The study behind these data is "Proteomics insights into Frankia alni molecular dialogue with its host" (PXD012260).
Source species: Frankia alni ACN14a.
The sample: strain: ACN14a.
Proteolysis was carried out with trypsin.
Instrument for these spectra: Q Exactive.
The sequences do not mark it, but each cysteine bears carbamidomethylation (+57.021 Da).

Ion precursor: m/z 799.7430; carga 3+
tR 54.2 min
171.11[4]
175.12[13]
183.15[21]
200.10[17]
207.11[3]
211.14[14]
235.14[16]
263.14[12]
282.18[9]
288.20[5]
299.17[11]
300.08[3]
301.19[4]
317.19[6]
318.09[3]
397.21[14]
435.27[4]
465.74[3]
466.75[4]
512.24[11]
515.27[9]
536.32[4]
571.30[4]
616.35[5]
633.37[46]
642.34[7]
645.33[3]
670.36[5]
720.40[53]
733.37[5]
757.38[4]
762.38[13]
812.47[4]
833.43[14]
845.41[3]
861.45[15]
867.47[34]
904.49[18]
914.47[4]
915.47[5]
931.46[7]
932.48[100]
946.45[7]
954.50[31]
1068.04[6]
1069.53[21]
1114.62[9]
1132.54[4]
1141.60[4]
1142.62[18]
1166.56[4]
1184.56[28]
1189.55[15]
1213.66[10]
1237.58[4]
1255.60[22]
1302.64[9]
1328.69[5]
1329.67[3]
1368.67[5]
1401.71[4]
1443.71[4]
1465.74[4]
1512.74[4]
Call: VYVERDVAPLADDSFSPTFLR
Estimated confidence: very high, 99%
PTMs: none | Formula: C109H165N27O34 | Calculated mass: 2396.2012 Da | Share of listed intensity explained: 83% | Source protein: Epimerase/dehydratase (FRAAL6256, Q0RCE6) | Organism: Frankia alni | Residues whose order the peaks leave open: V1-Y2, V3-D6
Identified fragments:
* 171.11 = internal-VA
* 175.12 = y_1
* 183.15 = internal-PL-CO
* 211.14 = internal-PL
* 235.14 = a_2
* 263.14 = b_2
* 282.18 = internal-APL
* 288.20 = y_2
* 300.08 = internal-DDS-H2O
* 317.19 = y_5^2
* 318.09 = internal-DDS
* 397.21 = internal-PLAD
* 435.27 = y_3
* 466.75 = b_8^2
* 512.24 = internal-PLADD
* 515.27 = b_9^2
* 536.32 = y_4
* 616.35 = y_5-NH3
* 633.37 = y_5
* 720.40 = y_6
* 733.37 = y_13^2
* 762.38 = b_6
* 861.45 = b_7
* 867.47 = y_7
* 904.49 = a_8
* 914.47 = b_8-H2O
* 931.46 = b_17^2
* 932.48 = b_8
* 954.50 = y_8
* 1068.04 = y_19^2
* 1069.53 = y_9
* 1114.62 = a_10
* 1142.62 = b_10
* 1166.56 = y_10-H2O
* 1184.56 = y_10
* 1213.66 = b_11
* 1237.58 = y_11-H2O
* 1255.60 = y_11
* 1328.69 = b_12
* 1368.67 = y_12
* 1443.71 = b_13
* 1465.74 = y_13
* 1512.74 = b_14-H2O